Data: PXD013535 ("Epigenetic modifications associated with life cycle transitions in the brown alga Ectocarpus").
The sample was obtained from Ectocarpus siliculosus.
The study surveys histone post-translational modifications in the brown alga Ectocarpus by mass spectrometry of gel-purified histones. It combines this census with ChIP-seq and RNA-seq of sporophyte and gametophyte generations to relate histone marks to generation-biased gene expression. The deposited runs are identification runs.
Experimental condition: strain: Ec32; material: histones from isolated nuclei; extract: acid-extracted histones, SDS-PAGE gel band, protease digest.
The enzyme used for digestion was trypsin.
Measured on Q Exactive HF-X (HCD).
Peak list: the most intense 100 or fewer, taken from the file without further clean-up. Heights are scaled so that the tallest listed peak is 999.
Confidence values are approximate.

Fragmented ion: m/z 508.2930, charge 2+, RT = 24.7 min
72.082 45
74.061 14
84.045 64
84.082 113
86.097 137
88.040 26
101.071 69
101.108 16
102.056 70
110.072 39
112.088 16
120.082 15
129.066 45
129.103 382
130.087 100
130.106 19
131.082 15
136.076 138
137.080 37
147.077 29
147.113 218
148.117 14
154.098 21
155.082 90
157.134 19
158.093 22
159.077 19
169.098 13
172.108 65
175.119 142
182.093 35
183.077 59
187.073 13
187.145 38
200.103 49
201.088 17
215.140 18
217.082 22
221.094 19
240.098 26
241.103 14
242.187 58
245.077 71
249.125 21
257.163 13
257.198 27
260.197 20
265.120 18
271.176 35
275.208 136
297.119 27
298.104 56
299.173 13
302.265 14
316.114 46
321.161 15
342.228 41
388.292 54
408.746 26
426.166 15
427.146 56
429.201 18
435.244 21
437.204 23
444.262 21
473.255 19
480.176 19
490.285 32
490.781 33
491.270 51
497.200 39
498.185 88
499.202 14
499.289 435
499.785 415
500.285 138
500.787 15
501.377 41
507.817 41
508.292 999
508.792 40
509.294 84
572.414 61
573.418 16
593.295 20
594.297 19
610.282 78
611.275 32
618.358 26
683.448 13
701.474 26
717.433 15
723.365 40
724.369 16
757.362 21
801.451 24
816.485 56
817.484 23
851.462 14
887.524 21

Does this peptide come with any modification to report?
None to report.

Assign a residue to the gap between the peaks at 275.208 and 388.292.
gap=113.084; residue=leucine or isoleucine (L/I); residue mass=113.084

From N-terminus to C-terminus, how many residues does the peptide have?
Its length is 9 residues.

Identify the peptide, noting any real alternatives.
- QADEALLKK | 0.99

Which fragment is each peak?
precursor++ = 508.292, precursor-H2O++ = 499.289, y_1-H2O = 129.103, y_1 = 147.113, Imm-L/I = 86.097, y_2 = 275.208, Imm-K-NH3 = 84.082, y_1-NH3 = 130.087, b_5-NH3 = 498.185, b_6-H2O = 610.282, internal DE = 245.077, Imm-E = 102.056, a_1 = 101.071, a_2 = 172.108, Imm-E-H2O = 84.045, y_5 = 572.414, b_2-NH3 = 183.077, internal LK = 242.187, b_4-NH3 = 427.146, y_7 = 816.485, b_3-NH3 = 298.104, y_3 = 388.292, b_2 = 200.103, internal ADE = 316.114, y_6-H2O++ = 342.228, y_4 = 501.377, precursor++ isotope = 508.792, b_7-H2O = 723.365, b_5-H2O = 497.200, b_2-H2O = 182.093, b_6-NH3 = 611.275, b_3-H2O = 297.119, y_2-H2O = 257.198, Imm-D = 88.040, y_7++ = 408.746, y_7 isotope = 817.484, internal DE-CO = 217.082, y_8 = 887.524, b_8++ = 435.244, y_8++ = 444.262, y_1-H2O isotope = 130.106, internal AD-CO = 159.077, internal DEAL = 429.201, internal EA = 201.088, b_7-H2O isotope = 724.369, Imm-K = 101.108, y_5 isotope = 573.418, b_4-H2O = 426.166, b_8-H2O = 851.462, y_1 isotope = 148.117, internal AD = 187.073, y_6-H2O = 683.448

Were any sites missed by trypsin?
The missed-cleavage count is 1, with no cut after K8.

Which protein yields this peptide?
Nucleoside diphosphate kinase (NDK, D8LIL8), residues 93 to 101.

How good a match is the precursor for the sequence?
The theoretical m/z is 508.2928, which gives an error of +0.5 ppm.

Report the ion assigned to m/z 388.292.
That's y_3 at m/z 388.292, in other words the last 3 residues (LKK), charge 1+.